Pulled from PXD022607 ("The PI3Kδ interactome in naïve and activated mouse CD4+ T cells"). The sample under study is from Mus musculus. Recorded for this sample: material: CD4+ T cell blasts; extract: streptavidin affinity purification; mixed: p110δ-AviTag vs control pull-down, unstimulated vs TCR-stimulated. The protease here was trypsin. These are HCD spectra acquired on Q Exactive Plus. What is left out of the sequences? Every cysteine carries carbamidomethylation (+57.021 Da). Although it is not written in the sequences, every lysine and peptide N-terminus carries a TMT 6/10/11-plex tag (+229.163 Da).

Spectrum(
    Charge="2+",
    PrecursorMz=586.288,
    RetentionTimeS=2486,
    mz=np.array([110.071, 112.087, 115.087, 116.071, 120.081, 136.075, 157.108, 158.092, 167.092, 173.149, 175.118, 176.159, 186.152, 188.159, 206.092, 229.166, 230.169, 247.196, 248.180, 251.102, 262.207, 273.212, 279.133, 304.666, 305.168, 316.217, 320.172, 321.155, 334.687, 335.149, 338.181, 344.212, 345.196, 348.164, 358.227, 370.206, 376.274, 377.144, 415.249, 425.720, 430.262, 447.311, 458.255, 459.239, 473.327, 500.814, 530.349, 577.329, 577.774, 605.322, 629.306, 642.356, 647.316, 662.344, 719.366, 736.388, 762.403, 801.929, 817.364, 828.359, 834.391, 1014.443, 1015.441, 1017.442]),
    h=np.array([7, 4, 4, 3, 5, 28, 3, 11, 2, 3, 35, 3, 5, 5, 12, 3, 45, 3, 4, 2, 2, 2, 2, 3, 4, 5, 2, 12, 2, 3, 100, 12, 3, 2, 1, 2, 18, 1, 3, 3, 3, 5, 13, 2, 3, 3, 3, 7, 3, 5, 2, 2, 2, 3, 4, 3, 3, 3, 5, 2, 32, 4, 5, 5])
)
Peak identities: 112.087 (R-NH3 immonium) | 120.081 (F immonium) | 136.075 (Y immonium) | 157.108 (y1-H2O) | 158.092 (y1-NH3) | 175.118 (y1) | 230.169 (cleaved tag) | 316.217 (a1) | 320.172 (y2-H2O) | 321.155 (y2-NH3) | 338.181 (y2) | 344.212 (b1) | 377.144 (FGGD internal) | 430.262 (a2) | 458.255 (b2) | 577.329 (a3) | 577.774 (p-NH3++) | 605.322 (b3) | 662.344 (b4) | 719.366 (b5) | 817.364 (b6-NH3) | 828.359 (y7) | 834.391 (b6)
Assignment: NNFGGDYR, 99%
PTMs: only the fixed ones
Monoisotopic mass: 1170.5621 Da
Backbone bonds with an ion: 7 of 7
From protein: ATP-dependent RNA helicase A (Dhx9, O70133)
Position in protein: 1332-1339
Protein's organism: Mus musculus
Precursor neutral mass: 1170.561 Da